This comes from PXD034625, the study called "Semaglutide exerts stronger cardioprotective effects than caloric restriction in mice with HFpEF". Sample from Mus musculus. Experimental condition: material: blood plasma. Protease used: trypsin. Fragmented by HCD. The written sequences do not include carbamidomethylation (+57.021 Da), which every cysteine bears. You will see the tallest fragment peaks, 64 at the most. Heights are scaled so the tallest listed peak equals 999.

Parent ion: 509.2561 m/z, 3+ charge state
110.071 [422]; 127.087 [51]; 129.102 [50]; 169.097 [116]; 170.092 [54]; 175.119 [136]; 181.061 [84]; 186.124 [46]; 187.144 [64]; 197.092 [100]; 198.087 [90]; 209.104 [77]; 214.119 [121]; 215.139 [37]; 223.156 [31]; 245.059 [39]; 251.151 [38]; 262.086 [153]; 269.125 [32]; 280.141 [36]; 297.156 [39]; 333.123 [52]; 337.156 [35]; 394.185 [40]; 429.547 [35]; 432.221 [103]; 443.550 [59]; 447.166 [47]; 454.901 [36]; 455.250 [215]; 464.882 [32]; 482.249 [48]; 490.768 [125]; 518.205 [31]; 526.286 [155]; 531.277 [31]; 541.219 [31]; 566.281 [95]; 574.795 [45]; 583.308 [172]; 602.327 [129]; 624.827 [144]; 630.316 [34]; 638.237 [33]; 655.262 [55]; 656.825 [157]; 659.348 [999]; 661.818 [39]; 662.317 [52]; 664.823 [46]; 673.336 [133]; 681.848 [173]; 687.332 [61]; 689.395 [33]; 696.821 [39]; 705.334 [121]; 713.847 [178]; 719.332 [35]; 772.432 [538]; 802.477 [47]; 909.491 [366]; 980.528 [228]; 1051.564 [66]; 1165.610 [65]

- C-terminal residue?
  Arginine (R).

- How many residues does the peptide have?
  Residue count: 14.

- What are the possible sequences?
  VNM[+15.9949]NAAHLGGLQER
Match confidence: 0.99

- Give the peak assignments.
  y1 (175.12); y3 (432.22); y5 (602.33); y6 (659.35); y7 (772.43); y8 (909.49); y8++ (455.25); y9 (980.53); y9++ (490.77); y10 (1051.56); y10++ (526.29); y11 (1165.61); y11++ (583.31); y12++ (656.83); y13++ (713.85); b2 (214.12); y11-NH3++ (574.80); y12-CH4SO++ (624.83); y13-CH4SO++ (681.85); y13-NH3++ (705.33); b2-NH3 (197.09); b3-CH4SO (297.16); a2 (186.12); int AH (209.10); int HL-CO (223.16); int HL (251.15); int NM[+15.9949] (262.09); int AAH (280.14); int M[+15.9949]NA (333.12); int NAAH (394.19); int NM[+15.9949]NA (447.17); H immonium (110.07)

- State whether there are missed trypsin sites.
  None.